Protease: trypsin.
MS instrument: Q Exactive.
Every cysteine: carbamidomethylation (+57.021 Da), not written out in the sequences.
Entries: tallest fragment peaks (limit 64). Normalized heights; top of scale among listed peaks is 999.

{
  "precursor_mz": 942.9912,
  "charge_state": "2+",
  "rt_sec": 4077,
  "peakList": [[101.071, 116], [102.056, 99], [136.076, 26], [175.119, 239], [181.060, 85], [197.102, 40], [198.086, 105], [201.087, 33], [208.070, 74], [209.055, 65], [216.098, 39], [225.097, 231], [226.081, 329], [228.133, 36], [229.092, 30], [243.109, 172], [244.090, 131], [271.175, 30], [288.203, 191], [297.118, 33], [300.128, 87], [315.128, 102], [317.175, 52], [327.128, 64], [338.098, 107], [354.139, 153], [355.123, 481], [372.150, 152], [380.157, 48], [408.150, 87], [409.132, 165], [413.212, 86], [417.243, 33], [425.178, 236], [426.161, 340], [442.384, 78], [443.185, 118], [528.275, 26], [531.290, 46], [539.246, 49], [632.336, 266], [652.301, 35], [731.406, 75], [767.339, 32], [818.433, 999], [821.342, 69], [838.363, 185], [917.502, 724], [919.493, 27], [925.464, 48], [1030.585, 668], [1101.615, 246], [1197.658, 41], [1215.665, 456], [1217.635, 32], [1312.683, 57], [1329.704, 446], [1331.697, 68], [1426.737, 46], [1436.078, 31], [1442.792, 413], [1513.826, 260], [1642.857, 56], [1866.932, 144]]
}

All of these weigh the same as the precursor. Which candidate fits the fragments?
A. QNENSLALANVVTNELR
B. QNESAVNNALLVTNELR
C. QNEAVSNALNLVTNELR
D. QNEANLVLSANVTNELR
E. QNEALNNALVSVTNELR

Choice E (QNEALNNALVSVTNELR). b and y ions matched: 10 for A, 10 for B, 12 for C, 13 for D and 18 for E.

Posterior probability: 99%
What each peak is:
101.07	a1+
102.06	E immonium
175.12	y1+
198.09	internal-TN-H2O
201.09	internal-EA
216.10	internal-TN
225.10	b2-H2O+
226.08	b2-NH3+
228.13	internal-LN
229.09	internal-NN
243.11	b2+
244.09	internal-NE
271.18	y2-NH3+
288.20	y2+
297.12	internal-NEA-H2O
300.13	internal-NNA
315.13	internal-NEA
354.14	b3-H2O+
355.12	b3-NH3+
372.15	b3+
413.21	internal-ALNN
417.24	y3+
425.18	b4-H2O+
426.16	b4-NH3+
443.19	b4+
531.29	y4+
539.25	b5-NH3+
632.34	y5+
652.30	b6-H2O+
731.41	y6+
767.34	b7-NH3+
818.43	y7+
838.36	b8-NH3+
917.50	y8+
1030.59	y9+
1101.62	y10+
1197.66	y11-H2O+
1215.67	y11+
1312.68	y12-NH3+
1329.70	y12+
1442.79	y13+
1513.83	y14+
1642.86	y15+